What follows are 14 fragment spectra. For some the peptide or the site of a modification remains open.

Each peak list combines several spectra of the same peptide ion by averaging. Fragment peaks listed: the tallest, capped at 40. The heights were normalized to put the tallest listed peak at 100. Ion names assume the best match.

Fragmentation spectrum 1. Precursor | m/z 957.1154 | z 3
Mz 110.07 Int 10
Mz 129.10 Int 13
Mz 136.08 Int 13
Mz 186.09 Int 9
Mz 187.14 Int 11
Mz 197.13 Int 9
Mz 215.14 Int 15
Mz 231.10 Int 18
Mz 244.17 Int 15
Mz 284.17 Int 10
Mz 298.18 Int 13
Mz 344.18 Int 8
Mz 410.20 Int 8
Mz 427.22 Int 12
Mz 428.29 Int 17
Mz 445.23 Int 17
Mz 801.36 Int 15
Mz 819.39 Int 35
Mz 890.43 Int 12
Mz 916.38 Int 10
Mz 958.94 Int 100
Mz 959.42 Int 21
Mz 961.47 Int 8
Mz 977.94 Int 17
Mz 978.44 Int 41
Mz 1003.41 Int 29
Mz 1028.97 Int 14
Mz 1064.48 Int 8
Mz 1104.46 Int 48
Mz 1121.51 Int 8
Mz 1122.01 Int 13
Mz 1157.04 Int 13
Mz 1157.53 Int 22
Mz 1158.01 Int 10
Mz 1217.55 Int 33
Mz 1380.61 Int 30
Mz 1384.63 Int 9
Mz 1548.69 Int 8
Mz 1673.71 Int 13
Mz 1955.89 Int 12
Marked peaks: 284.17 [y2+ +HK] | 215.14 [b2+ +IT] | 445.23 [b4+ +TE] | 129.10 [y1-H2O+] | 197.13 [b2-H2O+] | 298.18 [b3-H2O+] | 427.22 [b4-H2O+] | 187.14 [a2+] | 110.07 [imm(H)] | 136.08 [imm(Y)]
Likeliest peptide: ITTEIAN(+0.98)ATPFYYAEDDHQQYLHK 0.40; ITTEIANATPFYYAEDDHQ(+0.98)QYLHK 0.10; ITTEIANATPFYYAEDDHQQ(+0.98)YLHK 0.05

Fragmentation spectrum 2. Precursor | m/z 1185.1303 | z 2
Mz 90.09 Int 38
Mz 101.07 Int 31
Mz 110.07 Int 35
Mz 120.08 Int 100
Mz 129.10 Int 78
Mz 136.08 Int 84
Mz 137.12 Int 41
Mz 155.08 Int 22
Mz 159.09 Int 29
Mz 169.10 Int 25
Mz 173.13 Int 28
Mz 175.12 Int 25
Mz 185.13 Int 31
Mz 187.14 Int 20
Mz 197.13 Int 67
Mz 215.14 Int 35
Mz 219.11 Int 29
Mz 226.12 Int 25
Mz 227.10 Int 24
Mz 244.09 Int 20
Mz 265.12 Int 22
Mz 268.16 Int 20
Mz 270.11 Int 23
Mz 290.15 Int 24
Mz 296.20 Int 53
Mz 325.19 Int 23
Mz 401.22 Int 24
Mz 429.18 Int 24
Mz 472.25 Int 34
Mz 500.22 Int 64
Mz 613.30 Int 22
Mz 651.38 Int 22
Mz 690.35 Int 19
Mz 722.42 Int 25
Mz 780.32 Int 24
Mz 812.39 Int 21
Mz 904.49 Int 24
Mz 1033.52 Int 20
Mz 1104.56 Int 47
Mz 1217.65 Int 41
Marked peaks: 651.38 [y5+] | 722.42 [y6+ +A] | 215.14 [b2+ +IT] | 129.10 [y1-H2O+] | 197.13 [b2-H2O+] | 296.20 [b3-H2O+] | 187.14 [a2+] | 290.15 [internal FAA] | 101.07 [imm(Q)] | 120.08 [imm(F)]
Likeliest peptide: ITVFAAASLTNAMQDIATQFKK 0.60

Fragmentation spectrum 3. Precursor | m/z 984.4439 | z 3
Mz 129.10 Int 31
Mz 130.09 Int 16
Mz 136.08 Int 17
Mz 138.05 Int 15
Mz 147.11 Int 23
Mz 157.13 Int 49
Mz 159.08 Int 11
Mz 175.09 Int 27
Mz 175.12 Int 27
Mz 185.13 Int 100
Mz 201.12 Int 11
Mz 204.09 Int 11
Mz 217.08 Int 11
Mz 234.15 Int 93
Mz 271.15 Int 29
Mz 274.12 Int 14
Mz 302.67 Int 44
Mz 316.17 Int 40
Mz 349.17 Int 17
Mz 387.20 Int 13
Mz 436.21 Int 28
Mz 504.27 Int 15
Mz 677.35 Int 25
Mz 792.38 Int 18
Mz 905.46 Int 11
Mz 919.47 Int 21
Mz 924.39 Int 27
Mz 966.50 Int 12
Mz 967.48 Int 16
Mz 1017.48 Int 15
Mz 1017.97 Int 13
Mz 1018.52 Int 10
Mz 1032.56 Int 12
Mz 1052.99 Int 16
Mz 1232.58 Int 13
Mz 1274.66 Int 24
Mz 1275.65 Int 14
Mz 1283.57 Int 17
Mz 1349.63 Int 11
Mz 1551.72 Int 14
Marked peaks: 147.11 [y1+ +K] | 234.15 [y2+ +S] | 349.17 [y3+ +N(+0.98)] | 175.09 [y3++] | 436.21 [y4+ +S] | 677.35 [y6+ +LQ] | 792.38 [y7+ +D] | 905.46 [y8+ +L] | 1274.66 [y12+] | 1017.48 [y19++] | 1052.99 [y20++ +A] | 185.13 [b2+ +IA] | 316.17 [b3+ +M] | 387.20 [b4+ +A] | 129.10 [y1-H2O+] | 130.09 [y1-NH3+] | 274.12 [y5-NH3++] | 157.13 [a2+] | 159.08 [internal AS] | 217.08 [internal SE] | 271.15 [internal NR] | 1017.97 [y19++ M+1] | 1275.65 [y12+ M+1]
Likeliest peptide: IAMASEEDAGDSDNRN(+0.98)GQALLDLQSN(+0.98)SK 0.90; IAMASEEDAGDSDN(+0.98)RNGQALLDLQSN(+0.98)SK 0.10

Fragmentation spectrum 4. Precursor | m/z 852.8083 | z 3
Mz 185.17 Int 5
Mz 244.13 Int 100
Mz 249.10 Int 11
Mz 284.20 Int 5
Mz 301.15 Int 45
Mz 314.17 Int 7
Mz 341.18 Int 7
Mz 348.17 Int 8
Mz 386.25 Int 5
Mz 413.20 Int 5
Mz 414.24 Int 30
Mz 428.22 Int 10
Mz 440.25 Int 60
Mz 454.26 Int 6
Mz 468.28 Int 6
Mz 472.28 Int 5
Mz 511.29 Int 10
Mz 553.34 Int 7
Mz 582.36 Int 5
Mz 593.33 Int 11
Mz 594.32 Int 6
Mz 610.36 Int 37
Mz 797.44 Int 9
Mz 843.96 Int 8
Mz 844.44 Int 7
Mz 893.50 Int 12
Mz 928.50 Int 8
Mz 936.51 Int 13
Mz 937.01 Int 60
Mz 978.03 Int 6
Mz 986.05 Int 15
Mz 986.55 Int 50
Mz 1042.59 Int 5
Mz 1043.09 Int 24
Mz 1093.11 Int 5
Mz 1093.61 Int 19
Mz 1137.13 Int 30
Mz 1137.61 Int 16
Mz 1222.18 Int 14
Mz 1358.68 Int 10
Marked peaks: 843.96 [y15++] | 893.50 [y16++ +V] | 937.01 [y17++ +S] | 986.55 [y18++ +V] | 1043.09 [y19++ +L] | 1093.61 [y20++ +T] | 1137.13 [y21++ +S] | 1222.18 [y23++ +GL] | 284.20 [b3+ +IGL] | 472.28 [b5+ +ST] | 928.50 [b18++] | 978.03 [y18-NH3++] | 454.26 [b5-H2O+] | 301.15 [internal SVN] | 414.24 [internal AN(+0.98)KV] | 844.44 [y15++ M+1] | 1137.61 [y21++ M+1]
Likeliest peptide: IGLSTLVSVNTTNRDGQVLAN(+0.98)KVR 0.40; IGLSTLVSVNTTN(+0.98)RDGQVLANKVR 0.25; IGLSTLVSVN(+0.98)TTNRDGQVLANKVR 0.20

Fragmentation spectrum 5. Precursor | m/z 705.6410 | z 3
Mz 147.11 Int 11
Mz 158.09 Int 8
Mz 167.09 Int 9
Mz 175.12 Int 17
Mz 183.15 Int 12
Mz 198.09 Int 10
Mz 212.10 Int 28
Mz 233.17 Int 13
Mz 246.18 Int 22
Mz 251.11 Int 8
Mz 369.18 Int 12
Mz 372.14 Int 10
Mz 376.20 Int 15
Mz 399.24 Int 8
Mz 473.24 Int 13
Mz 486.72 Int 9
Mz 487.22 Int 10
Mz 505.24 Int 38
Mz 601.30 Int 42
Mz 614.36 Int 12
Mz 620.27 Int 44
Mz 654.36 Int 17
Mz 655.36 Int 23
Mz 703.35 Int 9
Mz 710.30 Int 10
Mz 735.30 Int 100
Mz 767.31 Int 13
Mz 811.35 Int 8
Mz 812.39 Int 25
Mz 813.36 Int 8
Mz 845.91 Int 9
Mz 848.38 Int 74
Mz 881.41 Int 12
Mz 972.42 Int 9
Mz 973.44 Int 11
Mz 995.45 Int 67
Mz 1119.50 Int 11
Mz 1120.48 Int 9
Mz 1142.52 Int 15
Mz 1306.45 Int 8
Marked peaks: 175.12 [y1+ +R] | 376.20 [y3+ +NS] | 505.24 [y4+ +E] | 620.27 [y5+ +D] | 735.30 [y6+ +D] | 848.38 [y7+ +I] | 995.45 [y8+ +F] | 1142.52 [y9+ +F] | 399.24 [b4+] | 601.30 [b6+ +SD] | 1120.48 [b10+] | 158.09 [y1-NH3+]
Likeliest peptide: KAAQSDPN(+0.98)C(+57.02)FFIDDENSR 0.99

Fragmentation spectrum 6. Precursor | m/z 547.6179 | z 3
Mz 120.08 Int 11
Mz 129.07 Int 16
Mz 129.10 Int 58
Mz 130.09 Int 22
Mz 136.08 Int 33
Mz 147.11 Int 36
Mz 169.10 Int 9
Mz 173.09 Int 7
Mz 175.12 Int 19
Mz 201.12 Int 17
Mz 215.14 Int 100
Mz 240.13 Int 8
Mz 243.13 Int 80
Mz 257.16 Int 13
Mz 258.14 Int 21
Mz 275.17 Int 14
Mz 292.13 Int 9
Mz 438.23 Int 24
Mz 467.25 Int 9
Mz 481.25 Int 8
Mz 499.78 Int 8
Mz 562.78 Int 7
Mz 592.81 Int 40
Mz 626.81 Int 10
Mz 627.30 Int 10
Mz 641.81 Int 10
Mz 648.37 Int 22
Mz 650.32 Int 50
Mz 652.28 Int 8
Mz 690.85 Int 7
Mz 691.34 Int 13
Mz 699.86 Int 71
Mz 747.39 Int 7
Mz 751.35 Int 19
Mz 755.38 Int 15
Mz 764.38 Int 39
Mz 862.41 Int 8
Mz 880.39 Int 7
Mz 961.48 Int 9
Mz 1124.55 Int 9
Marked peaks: 147.11 [y1+ +K] | 275.17 [y2+ +Q] | 438.23 [y3+ +Y] | 648.37 [y5+ +PL] | 499.78 [y8++ +GRH] | 592.81 [y10++ +GE] | 650.32 [y11++ +N(+0.98)] | 699.86 [y12++ +V] | 764.38 [y13++ +E] | 243.13 [b2+ +IE] | 129.10 [y1-H2O+] | 130.09 [y1-NH3+] | 257.16 [y2-H2O+] | 258.14 [y2-NH3+] | 641.81 [y11-NH3++] | 690.85 [y12-H2O++] | 691.34 [y12-NH3++] | 755.38 [y13-H2O++] | 215.14 [a2+] | 292.13 [internal YQ] | 136.08 [imm(Y)]
Likeliest peptide: IEVN(+0.98)GEGRHPLYQK 0.99

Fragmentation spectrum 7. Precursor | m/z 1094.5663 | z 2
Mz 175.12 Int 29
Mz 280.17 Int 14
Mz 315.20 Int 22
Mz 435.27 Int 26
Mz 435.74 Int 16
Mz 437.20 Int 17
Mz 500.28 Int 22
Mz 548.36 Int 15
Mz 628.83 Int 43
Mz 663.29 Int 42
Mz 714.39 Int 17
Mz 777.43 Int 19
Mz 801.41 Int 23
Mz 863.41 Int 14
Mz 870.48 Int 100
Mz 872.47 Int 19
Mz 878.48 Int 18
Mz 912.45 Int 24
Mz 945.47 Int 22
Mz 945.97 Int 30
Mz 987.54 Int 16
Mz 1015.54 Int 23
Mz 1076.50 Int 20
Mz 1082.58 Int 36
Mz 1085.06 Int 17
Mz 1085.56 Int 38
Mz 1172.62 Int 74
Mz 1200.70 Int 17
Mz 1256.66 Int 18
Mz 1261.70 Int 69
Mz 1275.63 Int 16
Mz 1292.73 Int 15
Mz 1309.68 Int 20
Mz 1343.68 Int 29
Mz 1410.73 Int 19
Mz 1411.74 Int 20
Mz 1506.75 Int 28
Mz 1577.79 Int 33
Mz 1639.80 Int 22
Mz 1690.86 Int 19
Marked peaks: 175.12 [y1+ +R] | 437.20 [y3+ +MM] | 663.29 [y5+ +PE] | 863.41 [y7+ +SI] | 1172.62 [y10+ +PVL] | 1309.68 [y11+ +H] | 1410.73 [y12+ +T] | 945.97 [y16++] | 435.27 [b4+] | 548.36 [b5+ +L] | 1085.56 [p-H2O++] | 1411.74 [y12+ M+1]
Likeliest peptide: IAIHLN(+0.98)DTHPVLSIPEMMR 0.99

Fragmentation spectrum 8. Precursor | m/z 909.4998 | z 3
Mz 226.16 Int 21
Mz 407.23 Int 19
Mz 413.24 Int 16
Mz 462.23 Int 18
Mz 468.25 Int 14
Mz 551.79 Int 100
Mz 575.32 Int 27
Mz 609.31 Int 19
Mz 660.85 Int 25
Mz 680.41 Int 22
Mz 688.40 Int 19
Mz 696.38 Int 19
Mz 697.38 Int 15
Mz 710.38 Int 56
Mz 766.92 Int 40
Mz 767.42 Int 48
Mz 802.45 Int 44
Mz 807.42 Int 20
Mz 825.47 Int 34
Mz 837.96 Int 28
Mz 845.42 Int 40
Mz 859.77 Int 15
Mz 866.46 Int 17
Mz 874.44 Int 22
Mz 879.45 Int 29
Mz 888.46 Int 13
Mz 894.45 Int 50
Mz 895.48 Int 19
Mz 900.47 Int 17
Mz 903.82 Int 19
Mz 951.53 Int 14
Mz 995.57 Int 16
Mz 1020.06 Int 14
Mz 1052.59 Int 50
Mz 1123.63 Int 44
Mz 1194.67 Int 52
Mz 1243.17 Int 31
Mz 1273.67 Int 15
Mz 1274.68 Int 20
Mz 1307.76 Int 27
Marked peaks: 462.23 [y4+] | 575.32 [y5+ +I] | 688.40 [y6+ +I] | 825.47 [y7+ +H] | 413.24 [y7++] | 995.57 [y9+ +GL] | 1052.59 [y10+ +G] | 1123.63 [y11+ +A] | 1194.67 [y12+ +A] | 1307.76 [y13+ +L] | 1243.17 [y23++] | 660.85 [b11++] | 710.38 [b12++ +V] | 766.92 [b13++ +L] | 802.45 [b14++ +A] | 837.96 [b15++ +A] | 951.53 [b18++ +GGL] | 1020.06 [b19++ +H] | 767.42 [b13++ M+1]
Likeliest peptide: IKADWQVRHDAVLAAGGLHIIGTER 0.90

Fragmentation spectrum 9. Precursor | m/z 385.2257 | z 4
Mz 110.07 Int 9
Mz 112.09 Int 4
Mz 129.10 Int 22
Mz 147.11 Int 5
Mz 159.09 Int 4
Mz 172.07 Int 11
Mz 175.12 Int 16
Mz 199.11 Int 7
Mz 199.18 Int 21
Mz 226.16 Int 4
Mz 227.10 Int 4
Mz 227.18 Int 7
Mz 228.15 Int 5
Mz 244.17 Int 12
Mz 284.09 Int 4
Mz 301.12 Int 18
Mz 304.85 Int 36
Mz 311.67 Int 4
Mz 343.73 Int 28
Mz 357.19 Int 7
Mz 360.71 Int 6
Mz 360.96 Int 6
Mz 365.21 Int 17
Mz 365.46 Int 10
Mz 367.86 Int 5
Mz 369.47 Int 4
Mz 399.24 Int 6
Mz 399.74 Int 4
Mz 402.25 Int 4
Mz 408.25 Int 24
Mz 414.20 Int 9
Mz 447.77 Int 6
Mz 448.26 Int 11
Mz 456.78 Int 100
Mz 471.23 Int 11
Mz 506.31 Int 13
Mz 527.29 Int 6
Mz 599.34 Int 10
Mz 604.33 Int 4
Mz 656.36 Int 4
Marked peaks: 175.12 [y1+ +R] | 343.73 [y6++] | 408.25 [y7++ +E] | 456.78 [y8++ +P] | 304.85 [y8+++] | 506.31 [y9++ +V] | 599.34 [y11++ +GE] | 656.36 [y12++ +N] | 227.18 [b2+ +II] | 527.29 [b5+ +NGE] | 399.24 [y7-H2O++] | 399.74 [y7-NH3++] | 447.77 [y8-H2O++] | 448.26 [y8-NH3++] | 199.18 [a2+] | 172.07 [internal NG] | 199.11 [internal PE-CO] | 227.10 [internal PE] | 301.12 [internal NGE] | 414.20 [internal INGE] | 112.09 [imm(R-NH3)]
Likeliest peptide: IINGEVPEGLKGRR 0.99

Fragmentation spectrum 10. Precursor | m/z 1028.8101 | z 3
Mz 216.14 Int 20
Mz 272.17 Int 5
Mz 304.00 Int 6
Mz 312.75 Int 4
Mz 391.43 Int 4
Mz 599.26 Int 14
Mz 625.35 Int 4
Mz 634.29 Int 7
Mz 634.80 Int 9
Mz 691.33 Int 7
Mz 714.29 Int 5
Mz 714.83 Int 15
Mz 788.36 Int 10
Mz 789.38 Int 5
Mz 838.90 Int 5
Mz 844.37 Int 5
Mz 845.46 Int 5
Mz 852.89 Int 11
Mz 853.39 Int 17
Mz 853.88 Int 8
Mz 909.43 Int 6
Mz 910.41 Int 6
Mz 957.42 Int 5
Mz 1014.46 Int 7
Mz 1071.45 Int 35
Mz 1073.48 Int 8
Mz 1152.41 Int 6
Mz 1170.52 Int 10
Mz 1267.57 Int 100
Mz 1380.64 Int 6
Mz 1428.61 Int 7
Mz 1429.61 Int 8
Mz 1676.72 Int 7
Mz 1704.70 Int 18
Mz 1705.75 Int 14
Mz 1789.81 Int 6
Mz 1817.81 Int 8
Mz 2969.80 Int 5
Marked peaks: 599.26 [y4+] | 714.29 [y5+ +D] | 957.42 [y8+ +GVS] | 1014.46 [y9+ +G] | 1071.45 [y10+ +G] | 1170.52 [y11+ +V] | 1267.57 [y12+ +P] | 634.29 [y12++] | 1380.64 [y13+ +I] | 714.83 [b12++] | 788.36 [b13++ +F] | 852.89 [b14++ +E] | 1817.81 [b15+ +I] | 909.43 [b15++] | 844.37 [b14-NH3++] | 634.80 [y12++ M+1] | 853.39 [b14++ M+1]
Likeliest peptide: KARPYSGYENFDFEIPVGGGVSDC(+57.02)YTR 0.90

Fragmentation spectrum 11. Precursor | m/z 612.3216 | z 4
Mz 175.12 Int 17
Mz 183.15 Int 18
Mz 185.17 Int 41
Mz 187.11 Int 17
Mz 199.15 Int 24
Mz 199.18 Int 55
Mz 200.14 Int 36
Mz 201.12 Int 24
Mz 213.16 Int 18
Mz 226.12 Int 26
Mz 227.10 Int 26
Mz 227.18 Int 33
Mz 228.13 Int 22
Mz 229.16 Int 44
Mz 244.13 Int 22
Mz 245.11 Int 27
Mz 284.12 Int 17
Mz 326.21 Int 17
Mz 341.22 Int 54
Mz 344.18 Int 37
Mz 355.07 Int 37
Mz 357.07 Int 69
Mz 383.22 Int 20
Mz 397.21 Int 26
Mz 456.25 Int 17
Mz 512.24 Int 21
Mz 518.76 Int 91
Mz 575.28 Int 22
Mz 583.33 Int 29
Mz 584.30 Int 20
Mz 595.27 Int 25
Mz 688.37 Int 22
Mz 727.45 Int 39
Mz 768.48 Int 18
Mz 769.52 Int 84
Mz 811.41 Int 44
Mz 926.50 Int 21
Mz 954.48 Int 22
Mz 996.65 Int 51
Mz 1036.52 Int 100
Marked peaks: 175.12 [y1+ +R] | 383.22 [y3+ +AH] | 811.41 [y7+] | 1036.52 [y9+ +PQ] | 518.76 [y9++] | 213.16 [b2+ +IV] | 575.28 [y10-H2O++] | 185.17 [a2+] | 397.21 [internal PLAD] | 512.24 [internal PLADD]
Likeliest peptide: IVPLADDTILDLMPQAEIDAHR 0.90

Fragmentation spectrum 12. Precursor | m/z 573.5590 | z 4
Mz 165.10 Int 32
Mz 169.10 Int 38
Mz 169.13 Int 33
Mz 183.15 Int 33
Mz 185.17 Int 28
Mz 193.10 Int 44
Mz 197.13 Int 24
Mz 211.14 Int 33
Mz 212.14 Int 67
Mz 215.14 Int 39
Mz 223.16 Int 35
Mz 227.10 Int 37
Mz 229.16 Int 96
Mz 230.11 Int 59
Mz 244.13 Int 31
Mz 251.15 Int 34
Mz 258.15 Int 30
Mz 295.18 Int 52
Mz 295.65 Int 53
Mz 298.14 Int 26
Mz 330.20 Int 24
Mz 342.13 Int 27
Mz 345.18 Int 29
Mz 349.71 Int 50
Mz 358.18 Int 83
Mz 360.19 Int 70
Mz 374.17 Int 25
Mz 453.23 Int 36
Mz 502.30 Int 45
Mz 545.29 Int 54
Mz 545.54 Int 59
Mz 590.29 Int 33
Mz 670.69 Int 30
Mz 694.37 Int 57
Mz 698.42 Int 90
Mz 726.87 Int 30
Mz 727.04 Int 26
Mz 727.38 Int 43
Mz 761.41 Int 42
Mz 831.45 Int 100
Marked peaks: 502.30 [y5+] | 698.42 [y7+ +PV] | 349.71 [y7++] | 670.69 [y18+++] | 694.37 [y19+++ +A] | 545.29 [y20++++ +P] | 211.14 [b2+ +IP] | 183.15 [a2+] | 298.14 [internal PAE] | 545.54 [y20++++ M+1]
Likeliest peptide: IPAEEVTVRFEQGHPVALNGK 0.90

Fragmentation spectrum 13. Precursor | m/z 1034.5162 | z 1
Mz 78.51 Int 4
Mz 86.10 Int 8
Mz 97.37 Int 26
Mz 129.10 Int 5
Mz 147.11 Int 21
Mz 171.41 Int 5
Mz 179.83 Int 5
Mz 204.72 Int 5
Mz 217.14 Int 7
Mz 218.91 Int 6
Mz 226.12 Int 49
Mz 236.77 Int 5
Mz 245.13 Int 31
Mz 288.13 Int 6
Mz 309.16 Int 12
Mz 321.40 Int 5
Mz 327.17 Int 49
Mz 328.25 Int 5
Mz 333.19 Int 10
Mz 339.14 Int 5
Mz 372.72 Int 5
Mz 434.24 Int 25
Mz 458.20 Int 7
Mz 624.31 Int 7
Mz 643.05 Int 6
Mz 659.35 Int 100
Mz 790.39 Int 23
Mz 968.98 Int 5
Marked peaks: 147.11 [y1+ +K] | 333.19 [y2+ +W] | 434.24 [y3+ +T] | 659.35 [y5+ +PQ] | 790.39 [y6+ +M] | 245.13 [b2+ +IM] | 129.10 [y1-H2O+] | 217.14 [a2+] | 226.12 [internal PQ] | 288.13 [internal TW] | 309.16 [internal PQT-H2O] | 327.17 [internal PQT] | 458.20 [internal MPQT] | 86.10 [imm(L/I)]
Likeliest peptide: IMMPQTWK 0.99

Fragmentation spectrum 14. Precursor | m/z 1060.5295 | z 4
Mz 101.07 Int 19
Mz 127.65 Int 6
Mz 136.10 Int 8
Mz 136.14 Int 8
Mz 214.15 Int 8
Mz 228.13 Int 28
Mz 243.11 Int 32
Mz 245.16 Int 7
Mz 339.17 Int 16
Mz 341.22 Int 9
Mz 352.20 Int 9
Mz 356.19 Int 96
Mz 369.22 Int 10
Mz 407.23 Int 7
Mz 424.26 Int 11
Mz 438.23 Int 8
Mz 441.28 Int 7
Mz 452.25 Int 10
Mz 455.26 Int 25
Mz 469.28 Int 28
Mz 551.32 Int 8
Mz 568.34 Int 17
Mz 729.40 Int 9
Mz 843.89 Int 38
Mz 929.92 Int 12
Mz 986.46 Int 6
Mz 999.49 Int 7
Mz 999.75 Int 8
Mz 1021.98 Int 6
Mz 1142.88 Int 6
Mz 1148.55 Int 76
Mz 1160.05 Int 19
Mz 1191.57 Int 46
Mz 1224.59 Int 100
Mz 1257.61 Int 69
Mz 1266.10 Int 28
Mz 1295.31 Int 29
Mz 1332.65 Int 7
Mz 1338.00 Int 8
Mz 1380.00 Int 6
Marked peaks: 369.22 [y3+ +PPR] | 729.40 [y7+] | 843.89 [y15++] | 929.92 [y17++ +GD] | 986.46 [y18++ +I] | 1021.98 [y19++ +A] | 1160.05 [y21++ +IY] | 1266.10 [y23++ +PD] | 1148.55 [y31+++] | 1191.57 [y32+++ +E] | 1224.59 [y33+++ +V] | 1257.61 [y34+++ +V] | 1295.31 [y35+++ +L] | 1338.00 [y36+++ +Q] | 228.13 [b2+ +IN] | 356.19 [b3+ +Q] | 469.28 [b4+ +L] | 568.34 [b5+ +V] | 352.20 [y3-NH3+] | 339.17 [b3-NH3+] | 452.25 [b4-NH3+] | 551.32 [b5-NH3+] | 441.28 [a4+] | 243.11 [internal NQ] | 341.22 [internal QLV] | 455.26 [internal NQLV] | 101.07 [imm(Q)]
Likeliest peptide: INQLVVEPTLQTTRDPDIYAIGDC(+57.02)ASC(+57.02)PRPEGGFVPPR 0.90

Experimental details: Derived from Escherichia coli. The fragmentation method was HCD.